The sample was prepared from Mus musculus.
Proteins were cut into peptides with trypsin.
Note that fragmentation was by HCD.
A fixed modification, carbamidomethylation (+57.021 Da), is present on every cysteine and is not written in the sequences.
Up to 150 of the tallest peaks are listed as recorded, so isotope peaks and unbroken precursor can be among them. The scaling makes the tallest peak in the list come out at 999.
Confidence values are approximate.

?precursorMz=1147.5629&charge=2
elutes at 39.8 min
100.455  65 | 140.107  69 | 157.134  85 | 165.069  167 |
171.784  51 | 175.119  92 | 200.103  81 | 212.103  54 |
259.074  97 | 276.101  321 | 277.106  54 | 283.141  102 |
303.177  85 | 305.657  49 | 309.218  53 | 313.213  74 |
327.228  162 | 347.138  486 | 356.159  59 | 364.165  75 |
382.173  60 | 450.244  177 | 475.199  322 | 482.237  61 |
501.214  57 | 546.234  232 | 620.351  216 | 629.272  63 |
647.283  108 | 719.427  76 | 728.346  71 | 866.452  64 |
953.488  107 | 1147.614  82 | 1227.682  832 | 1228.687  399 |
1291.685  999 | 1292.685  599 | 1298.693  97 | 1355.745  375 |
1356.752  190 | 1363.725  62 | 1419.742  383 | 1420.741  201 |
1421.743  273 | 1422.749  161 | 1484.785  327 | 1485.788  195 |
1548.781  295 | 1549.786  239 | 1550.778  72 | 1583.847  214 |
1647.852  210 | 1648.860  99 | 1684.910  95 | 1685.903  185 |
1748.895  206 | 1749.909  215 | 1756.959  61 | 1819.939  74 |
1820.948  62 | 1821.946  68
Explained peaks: y(1) = 175.119 | y(2) = 303.177 | y(3) = 450.244 | y(5) = 620.351 | y(6) = 719.427 | y(7) = 866.452 | y(8) = 953.488 | y(11) = 1291.685 | y(13) = 1419.742 | y(14) = 1548.781 | y(15) = 1647.852 | y(16) = 1748.895 | y(17) = 1819.939 | b(2) = 276.101 | b(3) = 347.138 | b(4) = 475.199 | b(5) = 546.234 | b(6) = 647.283 | y(11)-CH4SO = 1227.682 | y(13)-CH4SO = 1355.745 | y(14)-CH4SO = 1484.785 | y(15)-CH4SO = 1583.847 | y(16)-CH4SO = 1684.910 | b(2)-CH4SO = 212.103 | b(2)-NH3 = 259.074 | b(3)-CH4SO = 283.141 | b(5)-CH4SO = 482.237 | b(6)-H2O = 629.272 | b(7)-H2O = 728.346 | internal QA = 200.103 | b(2) iso1 = 277.106 | y(11)-CH4SO iso1 = 1228.687 | y(11) iso1 = 1292.685 | y(13)-CH4SO iso1 = 1356.752 | y(13) iso1 = 1420.741 | y(13) iso2 = 1421.743 | y(13) iso3 = 1422.749 | y(14)-CH4SO iso1 = 1485.788 | y(14) iso1 = 1549.786 | y(14) iso2 = 1550.778 | y(15) iso1 = 1648.860 | y(16)-CH4SO iso1 = 1685.903 | y(16) iso1 = 1749.909 | y(17) iso1 = 1820.948 | y(17) iso2 = 1821.946
Ranking:
- M[+15.9949]QAQATVEGAPQLSM[+15.9949]VGLFQR	99%
Molecular formula: C97H160N28O32S2
Mass error: -3.6 ppm
Matched intensity: 88%
Backbone bonds with an ion: 15 of 20
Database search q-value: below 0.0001
From protein: Mitochondrial adenyl nucleotide antiporter SLC25A24 (Slc25a24, Q8BMD8)
Protein positions: 411-431
Protein's organism: Mus musculus